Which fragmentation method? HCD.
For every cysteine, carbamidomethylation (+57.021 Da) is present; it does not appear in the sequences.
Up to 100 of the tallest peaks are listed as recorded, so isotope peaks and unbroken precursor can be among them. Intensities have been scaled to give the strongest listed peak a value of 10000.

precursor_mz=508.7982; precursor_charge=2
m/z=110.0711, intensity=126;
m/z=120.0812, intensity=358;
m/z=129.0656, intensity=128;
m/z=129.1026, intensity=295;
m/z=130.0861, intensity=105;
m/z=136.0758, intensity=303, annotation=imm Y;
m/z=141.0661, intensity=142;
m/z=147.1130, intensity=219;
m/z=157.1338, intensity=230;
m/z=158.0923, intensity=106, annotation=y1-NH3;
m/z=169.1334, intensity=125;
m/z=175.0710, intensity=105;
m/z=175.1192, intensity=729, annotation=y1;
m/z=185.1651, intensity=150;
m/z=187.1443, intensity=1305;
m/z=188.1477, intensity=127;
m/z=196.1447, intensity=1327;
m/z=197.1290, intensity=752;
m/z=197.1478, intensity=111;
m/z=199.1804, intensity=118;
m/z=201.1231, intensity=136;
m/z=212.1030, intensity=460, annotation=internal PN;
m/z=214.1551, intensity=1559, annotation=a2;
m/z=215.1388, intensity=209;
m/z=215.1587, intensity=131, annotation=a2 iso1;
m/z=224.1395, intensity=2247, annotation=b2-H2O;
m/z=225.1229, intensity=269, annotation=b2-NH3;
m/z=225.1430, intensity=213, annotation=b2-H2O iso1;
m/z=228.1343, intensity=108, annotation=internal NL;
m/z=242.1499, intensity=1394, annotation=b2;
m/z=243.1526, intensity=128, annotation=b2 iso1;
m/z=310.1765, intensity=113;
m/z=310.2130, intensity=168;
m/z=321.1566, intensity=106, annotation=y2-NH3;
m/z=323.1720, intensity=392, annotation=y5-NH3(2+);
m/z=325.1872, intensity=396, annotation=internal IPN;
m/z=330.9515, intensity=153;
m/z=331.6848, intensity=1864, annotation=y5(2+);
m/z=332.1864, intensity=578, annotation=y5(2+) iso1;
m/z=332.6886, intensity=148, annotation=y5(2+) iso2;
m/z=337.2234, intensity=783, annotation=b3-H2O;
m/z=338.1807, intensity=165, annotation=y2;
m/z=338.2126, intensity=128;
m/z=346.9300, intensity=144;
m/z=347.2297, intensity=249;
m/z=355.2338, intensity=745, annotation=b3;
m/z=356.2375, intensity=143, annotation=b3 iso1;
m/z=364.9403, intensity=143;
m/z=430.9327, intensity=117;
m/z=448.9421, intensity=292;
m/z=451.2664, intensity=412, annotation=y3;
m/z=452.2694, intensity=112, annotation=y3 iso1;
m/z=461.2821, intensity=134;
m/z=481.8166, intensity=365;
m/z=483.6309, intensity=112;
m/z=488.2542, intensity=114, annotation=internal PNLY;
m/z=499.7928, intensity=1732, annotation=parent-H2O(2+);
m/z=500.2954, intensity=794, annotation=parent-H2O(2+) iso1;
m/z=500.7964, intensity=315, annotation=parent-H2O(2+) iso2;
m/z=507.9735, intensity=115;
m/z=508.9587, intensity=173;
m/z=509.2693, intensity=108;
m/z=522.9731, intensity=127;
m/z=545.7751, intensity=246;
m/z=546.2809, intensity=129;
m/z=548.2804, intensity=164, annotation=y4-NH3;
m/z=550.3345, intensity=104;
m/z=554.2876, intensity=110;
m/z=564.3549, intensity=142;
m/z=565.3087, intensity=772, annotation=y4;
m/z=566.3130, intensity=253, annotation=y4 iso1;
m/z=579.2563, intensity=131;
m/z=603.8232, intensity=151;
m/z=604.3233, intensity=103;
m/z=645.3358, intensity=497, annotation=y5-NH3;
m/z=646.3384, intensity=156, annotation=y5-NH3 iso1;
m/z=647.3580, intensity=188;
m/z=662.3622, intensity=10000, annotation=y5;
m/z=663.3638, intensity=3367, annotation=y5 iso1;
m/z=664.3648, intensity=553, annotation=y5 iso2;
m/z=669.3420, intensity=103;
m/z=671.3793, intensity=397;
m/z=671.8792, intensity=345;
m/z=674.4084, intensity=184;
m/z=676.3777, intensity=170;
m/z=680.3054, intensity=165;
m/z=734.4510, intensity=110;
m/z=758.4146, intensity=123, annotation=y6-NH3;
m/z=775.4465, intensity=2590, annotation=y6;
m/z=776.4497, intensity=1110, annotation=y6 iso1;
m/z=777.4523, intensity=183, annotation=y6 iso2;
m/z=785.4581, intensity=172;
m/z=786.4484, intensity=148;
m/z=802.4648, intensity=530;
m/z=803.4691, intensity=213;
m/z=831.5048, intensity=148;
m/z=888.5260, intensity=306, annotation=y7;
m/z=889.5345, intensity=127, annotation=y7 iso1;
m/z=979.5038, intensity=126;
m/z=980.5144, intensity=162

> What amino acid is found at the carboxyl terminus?
Arginine, i.e. R.

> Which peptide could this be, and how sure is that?
QLIPNLYR (secure)

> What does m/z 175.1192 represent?
Identity of m/z 175.1192: y1 - the last residue (R), charge 1+.